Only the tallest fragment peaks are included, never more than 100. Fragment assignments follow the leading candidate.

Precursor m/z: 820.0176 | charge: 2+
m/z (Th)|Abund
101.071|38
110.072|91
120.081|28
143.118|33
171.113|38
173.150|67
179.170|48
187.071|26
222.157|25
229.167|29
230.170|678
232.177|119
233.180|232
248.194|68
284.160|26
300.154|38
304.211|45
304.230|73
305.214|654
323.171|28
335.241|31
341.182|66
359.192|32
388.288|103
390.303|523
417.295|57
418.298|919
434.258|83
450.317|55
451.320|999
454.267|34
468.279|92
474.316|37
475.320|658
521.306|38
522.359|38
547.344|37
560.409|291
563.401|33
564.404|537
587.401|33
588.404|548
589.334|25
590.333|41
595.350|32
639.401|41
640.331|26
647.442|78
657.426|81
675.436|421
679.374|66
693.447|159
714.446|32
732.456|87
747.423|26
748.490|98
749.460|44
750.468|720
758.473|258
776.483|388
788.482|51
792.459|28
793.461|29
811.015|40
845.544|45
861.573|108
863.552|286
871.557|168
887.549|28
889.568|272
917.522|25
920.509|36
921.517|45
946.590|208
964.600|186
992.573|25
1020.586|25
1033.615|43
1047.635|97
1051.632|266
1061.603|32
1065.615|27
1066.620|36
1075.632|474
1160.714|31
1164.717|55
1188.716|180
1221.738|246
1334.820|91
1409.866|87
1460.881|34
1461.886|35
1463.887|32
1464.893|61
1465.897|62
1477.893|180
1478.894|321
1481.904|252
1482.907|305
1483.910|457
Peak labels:
* 451.320 = y1 +K(tmtpro)
* 564.404 = y2 +L
* 693.447 = y3 +E
* 750.468 = y4 +G
* 863.552 = y5 +L
* 964.600 = y6 +T
* 1051.632 = y7 +S
* 1164.717 = y8 +L
* 1221.738 = y9 +G
* 418.298 = b1 +(tmtpro)-L
* 475.320 = b2 +G
* 588.404 = b3 +L
* 675.436 = b4 +S
* 776.483 = b5 +T
* 889.568 = b6 +L
* 946.590 = b7 +G
* 1075.632 = b8 +E
* 1188.716 = b9 +L
* 732.456 = y4-H2O
* 845.544 = y5-H2O
* 1033.615 = y7-H2O
* 657.426 = b4-H2O
* 758.473 = b5-H2O
* 871.557 = b6-H2O
* 390.303 = a1
* 560.409 = a3
* 647.442 = a4
* 748.490 = a5
* 861.573 = a6
* 1047.635 = a8
* 1160.714 = a9
* 811.015 = prec-H2O 2+
* 143.118 = int(GL-CO)
* 171.113 = int(GL)
* 187.071 = int(GE)
* 300.154 = int(LGE)
* 359.192 = int(GLST)
* 305.214 = whole tag
Leading candidate: (tmtpro)-LGLSTLGELK(tmtpro) - very strong
Chemical formula: C62[13C]14H133N13[15N]4O21
Theoretical neutral mass: 1638.0213 Da
Precursor error: -0.4 ppm
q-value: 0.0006
Stretches of unproven order: none

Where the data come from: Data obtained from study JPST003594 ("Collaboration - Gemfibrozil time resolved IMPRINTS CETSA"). The sample originates from Homo sapiens. Time-resolved IMPRINTS-CETSA (thermal shift proteomics) study of PC3 prostate cancer cells treated with 1 mM gemfibrozil, to find proteins whose thermal stability changes over time after treatment. DMSO control and four treatment times (30 min, 2 h, 6 h, 12 h) in three biological replicates were TMT16-multiplexed per heating temperature and fractionated before LC-MS. Experimental condition: strain: PC3; fraction: 18. For digestion, trypsin was used. Instrument used: Q Exactive. Fragmentation used: HCD.